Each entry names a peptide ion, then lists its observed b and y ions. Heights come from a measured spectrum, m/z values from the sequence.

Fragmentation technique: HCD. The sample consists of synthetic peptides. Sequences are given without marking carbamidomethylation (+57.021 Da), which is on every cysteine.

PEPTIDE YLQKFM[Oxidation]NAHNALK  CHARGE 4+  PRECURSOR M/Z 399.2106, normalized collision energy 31
147.113 -> 100 y(1)
260.197 -> 25 y(2)
277.155 -> 14 b(2)
291.672 -> 11 y(5)²⁺
327.190 -> 9 y(6)²⁺
331.234 -> 17 y(3)
384.212 -> 10 y(7)²⁺
397.210 -> 9 y(10)³⁺
405.213 -> 4 b(3)
414.210 -> 9 b(6)²⁺
445.277 -> 42 y(4)
457.729 -> 14 y(8)²⁺
477.591 -> 7 y(12)³⁺
506.750 -> 9 b(8)²⁺
531.263 -> 36 y(9)²⁺
582.336 -> 36 y(5)
595.311 -> 41 y(10)²⁺
632.301 -> 4 b(10)²⁺
653.373 -> 16 y(6)
659.340 -> 4 y(11)²⁺
767.416 -> 23 y(7)
914.451 -> 5 y(8)
1061.520 -> 7 y(9)

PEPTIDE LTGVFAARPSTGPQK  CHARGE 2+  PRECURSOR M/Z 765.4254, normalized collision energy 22
147.113 -> 25 y(1)
215.139 -> 21 b(2)
371.229 -> 31 b(4)
372.224 -> 23 y(3)
429.246 -> 24 y(4)
506.780 -> 11 y(10)²⁺
580.315 -> 48 y(11)²⁺
589.334 -> 23 b(6)
658.359 -> 80 y(13)²⁺
692.373 -> 52 b(14)²⁺
708.883 -> 37 y(14)²⁺
714.378 -> 88 y(7)
816.473 -> 100 b(8)
870.479 -> 28 y(8)
941.516 -> 46 y(9)
1012.553 -> 49 y(10)
1101.605 -> 17 b(11)
1158.627 -> 15 b(12)
1159.622 -> 84 y(11)
1315.712 -> 22 y(13)
1383.738 -> 27 b(14)

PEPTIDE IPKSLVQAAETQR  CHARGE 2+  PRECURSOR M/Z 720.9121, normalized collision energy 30
175.119 -> 17 y(1)
211.144 -> 15 b(2)
303.178 -> 8 y(2)
339.239 -> 8 b(3)
404.225 -> 5 y(3)
426.271 -> 11 b(4)
533.268 -> 6 y(4)
539.355 -> 9 b(5)
604.305 -> 13 y(5)
615.844 -> 36 y(11)²⁺
638.424 -> 13 b(6)
664.370 -> 100 y(12)²⁺
675.342 -> 16 y(6)
803.401 -> 35 y(7)
902.469 -> 42 y(8)
1015.553 -> 22 y(9)
1102.585 -> 46 y(10)
1230.680 -> 17 y(11)

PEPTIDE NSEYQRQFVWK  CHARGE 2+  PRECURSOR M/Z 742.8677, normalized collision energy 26
147.113 -> 30 y(1)
202.082 -> 9 b(2)
331.125 -> 10 b(3)
333.192 -> 85 y(2)
432.261 -> 12 y(3)
453.707 -> 4 b(7)²⁺
494.188 -> 2 b(4)
527.241 -> 13 b(8)²⁺
576.775 -> 17 b(9)²⁺
577.809 -> 10 y(8)²⁺
579.329 -> 4 y(4)
642.330 -> 12 y(9)²⁺
669.815 -> 18 b(10)²⁺
685.846 -> 13 y(10)²⁺
707.388 -> 3 y(5)
778.348 -> 3 b(6)
863.489 -> 4 y(6)
906.406 -> 9 b(7)
991.547 -> 4 y(7)
1053.475 -> 23 b(8)
1152.543 -> 100 b(9)
1154.611 -> 10 y(8)
1283.653 -> 3 y(9)
1338.623 -> 23 b(10)

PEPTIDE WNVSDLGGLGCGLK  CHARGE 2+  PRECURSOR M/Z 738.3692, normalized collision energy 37
147.113 -> 37 y(1)
301.130 -> 100 b(2)
317.218 -> 38 y(3)
477.249 -> 25 y(4)
534.270 -> 63 y(5)
704.376 -> 31 y(7)
761.397 -> 86 y(8)
874.482 -> 46 y(9)
989.508 -> 34 y(10)
1076.541 -> 46 y(11)
1175.609 -> 42 y(12)

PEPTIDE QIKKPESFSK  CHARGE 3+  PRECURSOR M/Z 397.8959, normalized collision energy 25
147.113 -> 59 y(1)
234.145 -> 15 y(2)
234.626 -> 3 y(4)²⁺
242.150 -> 7 b(2)
347.674 -> 100 y(6)²⁺
381.213 -> 9 y(3)
411.721 -> 31 y(7)²⁺
468.245 -> 54 y(4)
475.769 -> 75 y(8)²⁺
479.771 -> 10 b(8)²⁺
523.287 -> 76 b(9)²⁺
532.311 -> 16 y(9)²⁺
597.288 -> 20 y(5)
694.341 -> 66 y(6)
822.436 -> 10 y(7)

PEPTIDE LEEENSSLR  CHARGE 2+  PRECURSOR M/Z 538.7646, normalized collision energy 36
175.119 -> 13 y(1)
243.134 -> 33 b(2)
288.203 -> 6 y(2)
372.177 -> 3 b(3)
375.235 -> 9 y(3)
462.267 -> 16 y(4)
501.219 -> 1 b(4)
576.310 -> 31 y(5)
705.353 -> 33 y(6)
834.395 -> 100 y(7)
963.438 -> 38 y(8)

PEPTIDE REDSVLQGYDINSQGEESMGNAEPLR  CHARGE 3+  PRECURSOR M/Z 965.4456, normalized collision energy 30
175.119 -> 18 y(1)
350.685 -> 3 b(6)²⁺
385.256 -> 100 y(3)
401.178 -> 10 b(3)
443.225 -> 8 b(8)²⁺
488.210 -> 10 b(4)
514.298 -> 27 y(4)
585.336 -> 21 y(5)
587.278 -> 43 b(5)
699.378 -> 14 y(6)
700.362 -> 69 b(6)
739.350 -> 12 b(13)²⁺
756.400 -> 76 y(7)
828.421 -> 82 b(7)
831.890 -> 6 b(15)²⁺
885.442 -> 29 b(8)
887.440 -> 35 y(8)
974.472 -> 56 y(9)
1048.506 -> 31 b(9)
1103.515 -> 42 y(10)
1163.533 -> 78 b(10)
1232.558 -> 13 y(11)
1276.617 -> 29 b(11)
1289.579 -> 63 y(12)
1390.660 -> 16 b(12)
1417.638 -> 10 y(13)
1477.692 -> 6 b(13)
1504.670 -> 14 y(14)
1605.750 -> 5 b(14)
1618.713 -> 9 y(15)

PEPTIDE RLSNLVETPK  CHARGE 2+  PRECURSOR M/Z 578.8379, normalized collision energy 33
147.113 -> 16 y(1)
244.166 -> 100 y(2)
270.192 -> 1 b(2)
292.679 -> 3 b(5)²⁺
342.214 -> 5 b(6)²⁺
345.213 -> 18 y(3)
357.224 -> 1 b(3)
406.735 -> 2 b(7)²⁺
457.259 -> 2 b(8)²⁺
471.267 -> 8 b(4)
474.256 -> 4 y(4)
505.785 -> 1 b(9)²⁺
573.324 -> 2 y(5)
584.352 -> 32 b(5)
683.420 -> 27 b(6)
686.408 -> 1 y(6)
800.451 -> 1 y(7)
812.462 -> 59 b(7)
887.483 -> 1 y(8)
913.510 -> 55 b(8)
1000.567 -> 1 y(9)
1010.563 -> 1 b(9)

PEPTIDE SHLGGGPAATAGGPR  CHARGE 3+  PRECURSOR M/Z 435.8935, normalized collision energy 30
175.119 -> 35 y(1)
225.098 -> 29 b(2)
272.172 -> 9 y(2)
279.653 -> 6 y(6)²⁺
303.653 -> 22 b(7)²⁺
315.172 -> 15 y(7)²⁺
329.193 -> 9 y(3)
338.182 -> 15 b(3)
339.172 -> 16 b(8)²⁺
386.215 -> 100 y(4)
457.252 -> 57 y(5)
509.247 -> 55 b(6)
558.299 -> 48 y(6)
629.337 -> 36 y(7)
677.337 -> 55 b(8)
700.374 -> 12 y(8)
748.374 -> 24 b(9)

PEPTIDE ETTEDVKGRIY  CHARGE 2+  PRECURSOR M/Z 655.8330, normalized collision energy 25
182.081 -> 4 y(1)
231.098 -> 18 b(2)
295.165 -> 7 y(2)
332.145 -> 5 b(3)
368.229 -> 6 y(6)²⁺
425.743 -> 6 y(7)²⁺
451.266 -> 4 y(3)
461.188 -> 8 b(4)
490.264 -> 16 y(8)²⁺
508.288 -> 79 y(4)
508.754 -> 37 b(9)²⁺
540.788 -> 100 y(9)²⁺
565.296 -> 76 b(10)²⁺
576.215 -> 26 b(5)
591.312 -> 48 y(10)²⁺
636.383 -> 76 y(5)
675.283 -> 18 b(6)
735.451 -> 54 y(6)
803.378 -> 4 b(7)
850.478 -> 53 y(7)
979.521 -> 32 y(8)
1016.501 -> 8 b(9)
1080.568 -> 34 y(9)

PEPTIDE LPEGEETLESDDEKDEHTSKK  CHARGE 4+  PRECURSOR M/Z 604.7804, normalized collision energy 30
147.113 -> 10 y(1)
211.144 -> 7 b(2)
275.208 -> 5 y(2)
300.677 -> 3 y(5)²⁺
340.187 -> 5 b(3)
362.240 -> 4 y(3)
365.198 -> 16 y(6)²⁺
406.198 -> 2 y(10)³⁺
444.541 -> 3 y(11)³⁺
463.287 -> 8 y(4)
473.551 -> 14 y(12)³⁺
486.759 -> 5 y(8)²⁺
516.565 -> 8 y(13)³⁺
526.251 -> 9 b(5)
551.280 -> 10 y(9)²⁺
554.260 -> 9 y(14)³⁺
587.943 -> 3 y(15)³⁺
608.794 -> 15 y(10)²⁺
655.293 -> 17 b(6)
666.307 -> 24 y(11)²⁺
692.978 -> 3 y(18)³⁺
709.823 -> 100 y(12)²⁺
735.992 -> 6 y(19)³⁺
756.341 -> 56 b(7)
757.336 -> 26 b(20)³⁺
768.343 -> 32 y(20)³⁺
774.345 -> 90 y(13)²⁺
830.887 -> 22 y(14)²⁺
844.363 -> 10 b(15)²⁺
869.425 -> 13 b(8)
881.411 -> 13 y(15)²⁺
945.932 -> 4 y(16)²⁺
998.468 -> 6 b(9)
1038.964 -> 7 y(18)²⁺

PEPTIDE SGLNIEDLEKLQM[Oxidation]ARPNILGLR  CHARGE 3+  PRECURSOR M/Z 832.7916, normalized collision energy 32
175.119 -> 50 y(1)
258.145 -> 37 b(3)
345.224 -> 13 y(3)
372.188 -> 68 b(4)
485.272 -> 20 b(5)
642.864 -> 18 y(11)²⁺
699.406 -> 19 y(12)²⁺
763.453 -> 24 y(13)²⁺
782.488 -> 16 y(7)
827.975 -> 26 y(14)²⁺
884.517 -> 30 y(15)²⁺
942.030 -> 52 y(16)²⁺
1006.552 -> 100 y(17)²⁺
1063.094 -> 30 y(18)²⁺
1120.115 -> 29 y(19)²⁺
1161.628 -> 14 b(21)²⁺